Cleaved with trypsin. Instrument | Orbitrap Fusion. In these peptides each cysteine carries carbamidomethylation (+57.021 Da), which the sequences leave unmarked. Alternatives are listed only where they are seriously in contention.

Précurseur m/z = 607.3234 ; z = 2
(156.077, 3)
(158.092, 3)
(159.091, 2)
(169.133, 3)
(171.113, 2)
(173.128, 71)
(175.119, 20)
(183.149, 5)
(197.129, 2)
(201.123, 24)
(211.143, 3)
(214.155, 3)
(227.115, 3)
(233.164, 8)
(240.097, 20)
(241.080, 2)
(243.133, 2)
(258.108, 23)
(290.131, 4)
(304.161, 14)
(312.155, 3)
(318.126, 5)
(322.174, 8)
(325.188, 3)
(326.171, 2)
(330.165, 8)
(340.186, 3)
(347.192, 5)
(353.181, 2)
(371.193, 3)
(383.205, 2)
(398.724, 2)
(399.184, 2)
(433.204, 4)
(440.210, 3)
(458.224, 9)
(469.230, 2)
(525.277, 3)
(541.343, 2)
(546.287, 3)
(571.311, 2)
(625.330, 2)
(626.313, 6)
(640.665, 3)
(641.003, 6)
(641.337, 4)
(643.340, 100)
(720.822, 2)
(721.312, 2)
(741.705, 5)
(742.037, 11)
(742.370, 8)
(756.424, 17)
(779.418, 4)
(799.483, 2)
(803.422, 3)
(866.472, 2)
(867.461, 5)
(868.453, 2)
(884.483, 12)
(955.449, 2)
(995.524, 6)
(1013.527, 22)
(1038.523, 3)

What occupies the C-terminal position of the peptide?
R, that is, arginine.

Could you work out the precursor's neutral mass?
M = (m/z − 1.00728) × 2 = 1212.632 Da.

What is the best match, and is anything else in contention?
SIEQIPIEER
Confidence in the match: 0.99

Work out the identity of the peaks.
* 175.119 = y1
* 304.161 = y2
* 433.204 = y3
* 546.287 = y4
* 643.340 = y5
* 322.174 = y5^2+
* 756.424 = y6
* 884.483 = y7
* 1013.527 = y8
* 201.123 = b2
* 330.165 = b3
* 458.224 = b4
* 571.311 = b5
* 158.092 = y1-17
* 625.330 = y5-18
* 626.313 = y5-17
* 866.472 = y7-18
* 867.461 = y7-17
* 995.524 = y8-18
* 312.155 = b3-18
* 440.210 = b4-18
* 173.128 = a2
* 183.149 = internal IP-28
* 211.143 = internal IP
* 240.097 = internal EQ-18
* 243.133 = internal IE
* 258.108 = internal EQ
* 340.186 = internal PIE
* 353.181 = internal IEQ-18
* 371.193 = internal IEQ
* 469.230 = internal PIEE

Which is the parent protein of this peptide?
Oligopeptide/dipeptide ABC transporter, ATP-binding protein (SPO1656, Q5LSW0, Ruegeria pomeroyi), residues 475 to 484 (not unique: other genes encoding it, 1).